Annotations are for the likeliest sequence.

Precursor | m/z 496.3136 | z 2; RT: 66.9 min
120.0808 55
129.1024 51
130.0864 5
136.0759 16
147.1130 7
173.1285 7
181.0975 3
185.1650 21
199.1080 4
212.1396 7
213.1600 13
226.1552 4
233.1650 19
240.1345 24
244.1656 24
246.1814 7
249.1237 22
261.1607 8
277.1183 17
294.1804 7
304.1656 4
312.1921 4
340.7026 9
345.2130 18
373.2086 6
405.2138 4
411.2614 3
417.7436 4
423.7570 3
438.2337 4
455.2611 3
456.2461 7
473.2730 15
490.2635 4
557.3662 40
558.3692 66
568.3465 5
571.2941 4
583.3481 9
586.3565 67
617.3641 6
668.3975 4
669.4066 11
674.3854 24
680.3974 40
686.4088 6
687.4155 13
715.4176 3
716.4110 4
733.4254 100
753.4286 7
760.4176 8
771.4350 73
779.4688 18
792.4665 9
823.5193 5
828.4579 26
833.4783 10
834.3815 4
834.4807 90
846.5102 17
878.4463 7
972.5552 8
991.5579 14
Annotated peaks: y1 +K (147.1130), y3 +PE (373.2086), y5 +PL (583.3481), y6 +P (680.3974), y6^2 (340.7026), y7 +V (779.4688), b2 +IV (213.1600), y1-18 (129.1024), y1-17 (130.0864), a2 (185.1650)
Interpretation: IVVPPLPEK
Reliability: 0.80
Close rivals: IVVPPLEPK (0.05)
The order of two neighbouring residues is in doubt.
Looks chimeric with: GVFEPTIVK, charge 2, m/z 495.29; its peaks: y2 (246.1814), b3 (304.1656), y5 (557.3662), y6 (686.4088), y7 (833.4783)

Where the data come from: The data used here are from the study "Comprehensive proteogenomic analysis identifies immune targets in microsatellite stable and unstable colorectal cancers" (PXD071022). The biological source of the sample is Homo sapiens. Recorded for this sample: material: primary tumor tissue (colon); clinical group: colorectal adenocarcinoma; extract: HLA class I peptides (W6/32 immunoprecipitation). No protease step here; the peptides were measured undigested. These spectra were measured on Orbitrap Ascend.